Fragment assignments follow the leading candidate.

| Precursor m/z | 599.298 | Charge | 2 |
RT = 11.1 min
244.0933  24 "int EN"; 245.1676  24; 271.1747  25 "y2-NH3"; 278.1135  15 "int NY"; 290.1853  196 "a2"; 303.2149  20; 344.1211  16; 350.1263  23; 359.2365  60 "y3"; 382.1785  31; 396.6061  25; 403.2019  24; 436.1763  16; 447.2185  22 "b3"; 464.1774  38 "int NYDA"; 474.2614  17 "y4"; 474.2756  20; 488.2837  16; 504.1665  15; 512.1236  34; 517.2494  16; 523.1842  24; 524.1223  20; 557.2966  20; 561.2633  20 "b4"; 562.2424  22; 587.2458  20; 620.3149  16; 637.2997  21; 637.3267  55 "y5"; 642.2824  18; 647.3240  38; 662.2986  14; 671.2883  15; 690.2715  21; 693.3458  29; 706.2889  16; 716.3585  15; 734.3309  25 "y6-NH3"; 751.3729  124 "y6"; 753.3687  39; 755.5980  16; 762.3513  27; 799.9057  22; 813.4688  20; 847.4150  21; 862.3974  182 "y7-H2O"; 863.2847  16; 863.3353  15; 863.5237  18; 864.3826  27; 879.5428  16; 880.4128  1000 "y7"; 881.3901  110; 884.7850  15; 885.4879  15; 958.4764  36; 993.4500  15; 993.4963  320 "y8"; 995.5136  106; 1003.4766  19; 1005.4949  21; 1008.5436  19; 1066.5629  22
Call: [+57.0215]-FLENYDAIR (prob. 85%)
Formula: C54H80N14O17
Share of listed intensity explained: 64%
Bond coverage: 6 of 8
Protein match: Ubiquitin carboxyl-terminal hydrolase isozyme L3 (Uchl3, Q9JKB1)
Residues: 137-145
Measured neutral mass: 1196.581 Da
Order taken from the database: A7-R9

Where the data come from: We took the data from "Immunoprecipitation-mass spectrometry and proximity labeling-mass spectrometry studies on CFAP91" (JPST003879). The sample was obtained from Mus musculus. enzyme=trypsin.